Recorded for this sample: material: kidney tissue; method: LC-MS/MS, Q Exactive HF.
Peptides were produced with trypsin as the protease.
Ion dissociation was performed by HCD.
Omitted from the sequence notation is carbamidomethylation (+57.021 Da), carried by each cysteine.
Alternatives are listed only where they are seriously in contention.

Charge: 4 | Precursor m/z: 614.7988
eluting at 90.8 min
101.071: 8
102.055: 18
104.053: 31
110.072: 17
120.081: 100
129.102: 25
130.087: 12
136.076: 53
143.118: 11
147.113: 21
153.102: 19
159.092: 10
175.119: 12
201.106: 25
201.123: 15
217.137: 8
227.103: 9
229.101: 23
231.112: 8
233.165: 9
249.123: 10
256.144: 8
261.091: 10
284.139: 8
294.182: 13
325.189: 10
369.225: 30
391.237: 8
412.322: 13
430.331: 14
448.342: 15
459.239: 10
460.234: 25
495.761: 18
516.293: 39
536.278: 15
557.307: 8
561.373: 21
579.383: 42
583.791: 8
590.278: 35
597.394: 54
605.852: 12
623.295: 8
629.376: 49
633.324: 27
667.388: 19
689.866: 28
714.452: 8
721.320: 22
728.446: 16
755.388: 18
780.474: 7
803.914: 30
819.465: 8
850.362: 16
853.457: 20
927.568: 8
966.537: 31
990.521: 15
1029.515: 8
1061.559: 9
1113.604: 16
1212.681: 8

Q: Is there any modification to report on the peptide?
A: No modifications to list.

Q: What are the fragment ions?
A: y1 +K (147.113), y2 +F (294.182), y7 (853.457), y8 +H (990.521), y8++ (495.761), y9 +A (1061.559), y11++ +GF (633.324), y12++ +I (689.866), y13++ +M (755.388), y14++ +P (803.914), y14+++ (536.278), b4 (459.239), b5 +M (590.278), b6 +M (721.320), b7 +E (850.362), y1-H2O (129.102), y1-NH3 (130.087), b2-H2O++ (120.081), immonium Q (101.071), immonium E (102.055), immonium M (104.053), immonium H (110.072)

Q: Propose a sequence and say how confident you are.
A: KQMAMMEPMIGFAHGQINFFK
Match probability: 99%

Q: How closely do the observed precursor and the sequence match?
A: The expected m/z is 614.7991, making the error -0.5 ppm.